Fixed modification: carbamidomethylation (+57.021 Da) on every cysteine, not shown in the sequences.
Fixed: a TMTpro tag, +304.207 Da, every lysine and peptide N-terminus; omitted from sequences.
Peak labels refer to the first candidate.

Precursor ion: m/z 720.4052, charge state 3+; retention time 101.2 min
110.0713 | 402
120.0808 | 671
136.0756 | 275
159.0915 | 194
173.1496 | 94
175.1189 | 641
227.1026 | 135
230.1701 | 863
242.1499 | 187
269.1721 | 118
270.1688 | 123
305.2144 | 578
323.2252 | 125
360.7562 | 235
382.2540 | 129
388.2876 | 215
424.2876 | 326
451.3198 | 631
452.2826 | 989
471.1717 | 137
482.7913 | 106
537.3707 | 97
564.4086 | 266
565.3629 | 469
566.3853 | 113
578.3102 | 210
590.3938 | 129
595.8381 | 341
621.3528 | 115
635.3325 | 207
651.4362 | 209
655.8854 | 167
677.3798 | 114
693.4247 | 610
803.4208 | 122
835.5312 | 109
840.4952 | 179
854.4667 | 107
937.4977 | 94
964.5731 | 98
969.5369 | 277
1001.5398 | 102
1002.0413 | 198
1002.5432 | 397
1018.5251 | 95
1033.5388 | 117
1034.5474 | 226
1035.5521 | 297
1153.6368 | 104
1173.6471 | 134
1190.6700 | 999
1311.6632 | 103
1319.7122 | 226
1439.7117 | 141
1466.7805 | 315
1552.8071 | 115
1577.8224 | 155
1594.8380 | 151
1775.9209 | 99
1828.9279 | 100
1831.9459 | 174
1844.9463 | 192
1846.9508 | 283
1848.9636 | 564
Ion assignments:
120.0808,imm F
175.1189,y1
227.1026,internal-EP
242.1499,internal-IQ
305.2144,intact tag
360.7562,y3(2+)
424.2876,a1
452.2826,b1
471.1717,internal-PEED
482.7913,y5(2+)
537.3707,a2
565.3629,b2
590.3938,y2-NH3
595.8381,y7(2+)
693.4247,b3
835.5312,y4
840.4952,b4
854.4667,y11(2+)
964.5731,y5
969.5369,b5
1173.6471,y7-NH3
1190.6700,y7
1319.7122,y8
1439.7117,b9
1466.7805,y9
1577.8224,y10-NH3
1594.8380,y10
Putative IDs:
  FIQFEPEEDIKR [0.99]
Chemical formula: C87[13C]14H157N19[15N]4O28 | Calculated mass: 2158.1920 Da | Source protein: Ufm1-specific protease 2 (UFSP2, Q9NUQ7) | Residues whose order the peaks leave open: P6-E7, I10-K11

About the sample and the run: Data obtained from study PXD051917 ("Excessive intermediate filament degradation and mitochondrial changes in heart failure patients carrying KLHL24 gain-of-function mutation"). This sample is of Homo sapiens origin. The study asks how a gain-of-function mutation in the ubiquitin ligase adaptor KLHL24 causes heart failure. It compares patient-derived induced pluripotent stem cell cardiomyocytes carrying the mutation with gene-repaired isogenic controls by TMT proteomics, and patient left ventricle tissue with control tissue by label-free proteomics. Enzyme used for proteolysis: trypsin. The fragmentation method was HCD, and the measurements were made on Orbitrap Exploris 480.